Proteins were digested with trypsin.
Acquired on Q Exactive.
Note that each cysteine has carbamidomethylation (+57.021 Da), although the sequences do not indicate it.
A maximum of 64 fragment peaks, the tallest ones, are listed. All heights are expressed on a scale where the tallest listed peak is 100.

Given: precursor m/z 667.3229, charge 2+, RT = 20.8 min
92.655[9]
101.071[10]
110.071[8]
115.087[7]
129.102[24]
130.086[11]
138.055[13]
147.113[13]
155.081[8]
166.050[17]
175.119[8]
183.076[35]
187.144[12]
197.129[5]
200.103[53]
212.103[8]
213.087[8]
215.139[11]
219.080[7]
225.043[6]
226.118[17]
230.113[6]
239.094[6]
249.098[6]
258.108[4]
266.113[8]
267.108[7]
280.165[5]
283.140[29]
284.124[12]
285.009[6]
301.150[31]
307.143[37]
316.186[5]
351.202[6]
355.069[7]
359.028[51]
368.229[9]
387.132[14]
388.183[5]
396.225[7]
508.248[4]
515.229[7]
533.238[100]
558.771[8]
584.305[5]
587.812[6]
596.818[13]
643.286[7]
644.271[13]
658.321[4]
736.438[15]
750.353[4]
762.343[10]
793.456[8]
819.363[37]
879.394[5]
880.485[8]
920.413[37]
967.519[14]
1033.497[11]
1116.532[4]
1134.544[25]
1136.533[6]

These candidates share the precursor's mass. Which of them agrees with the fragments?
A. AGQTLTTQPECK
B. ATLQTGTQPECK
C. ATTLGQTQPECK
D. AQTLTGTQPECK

D: AQTLTGTQPECK. Match counts for b and y ions: 4 for A, 6 for B, 4 for C and 10 for D.

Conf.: 0.99
Assigned peaks: 147.113 -> y1 +K; 307.143 -> y2 +C; 533.238 -> y4 +PE; 762.343 -> y6 +TQ; 819.363 -> y7 +G; 920.413 -> y8 +T; 1033.497 -> y9 +L; 1134.544 -> y10 +T; 200.103 -> b2 +AQ; 301.150 -> b3 +T; 129.102 -> y1-H2O; 130.086 -> y1-NH3; 515.229 -> y4-H2O; 643.286 -> y5-H2O; 644.271 -> y5-NH3; 508.248 -> y9-H2O++; 1116.532 -> y10-H2O; 558.771 -> y10-H2O++; 183.076 -> b2-NH3; 283.140 -> b3-H2O; 284.124 -> b3-NH3; 396.225 -> b4-H2O; 658.321 -> parent-H2O++; 187.144 -> internal-TL-CO; 197.129 -> internal-TL-H2O; 212.103 -> internal-QT-H2O; 215.139 -> internal-TL; 226.118 -> internal-QP; 230.113 -> internal-QT; 316.186 -> internal-TLT; 387.132 -> internal-PEC; 388.183 -> internal-TGTQ; 101.071 -> imm. Q